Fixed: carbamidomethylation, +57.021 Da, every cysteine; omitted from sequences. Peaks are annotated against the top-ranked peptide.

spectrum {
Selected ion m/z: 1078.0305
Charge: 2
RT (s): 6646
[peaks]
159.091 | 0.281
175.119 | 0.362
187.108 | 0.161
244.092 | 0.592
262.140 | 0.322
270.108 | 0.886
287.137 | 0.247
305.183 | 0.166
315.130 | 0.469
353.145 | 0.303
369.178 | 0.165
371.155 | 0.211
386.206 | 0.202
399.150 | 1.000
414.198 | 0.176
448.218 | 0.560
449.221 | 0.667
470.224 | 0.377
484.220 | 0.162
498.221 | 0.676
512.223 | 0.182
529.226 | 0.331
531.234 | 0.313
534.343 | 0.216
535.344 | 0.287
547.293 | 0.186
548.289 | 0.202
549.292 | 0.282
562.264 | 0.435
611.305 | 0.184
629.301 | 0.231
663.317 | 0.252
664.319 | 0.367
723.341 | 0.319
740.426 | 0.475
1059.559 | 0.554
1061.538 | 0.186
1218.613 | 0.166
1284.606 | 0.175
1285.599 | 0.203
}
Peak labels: y2-NH3 (187.108) | b3 (270.108) | internal TAN (287.137) | y3 (305.183) | a4 (371.155) | b4 (399.150) | a5 (470.224) | b5 (498.221) | y5 (562.264) | b6 (611.305) | y12 (1284.606) | y12 M+1 (1285.599)
Call: PGDEVIFLPTHTTANPCTGK, 90%
PTMs: only the fixed ones | Formula: C94H147N25O31S | Precursor error: +2.3 ppm | Share of listed intensity explained: 35% | Bond coverage: 7 of 19 | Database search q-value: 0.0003 | Measured neutral mass: 2154.046 Da

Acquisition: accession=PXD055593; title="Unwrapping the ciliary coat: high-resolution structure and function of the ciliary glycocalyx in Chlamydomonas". The sample derives from Chlamydomonas reinhardtii. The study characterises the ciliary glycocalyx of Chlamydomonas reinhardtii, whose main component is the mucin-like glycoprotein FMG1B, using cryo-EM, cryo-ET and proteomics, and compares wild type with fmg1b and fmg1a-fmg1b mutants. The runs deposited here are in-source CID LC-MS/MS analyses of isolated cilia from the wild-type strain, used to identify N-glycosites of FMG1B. Cleavage enzyme: trypsin. The measurements used Q Exactive HF as the mass spectrometer and HCD for fragmentation.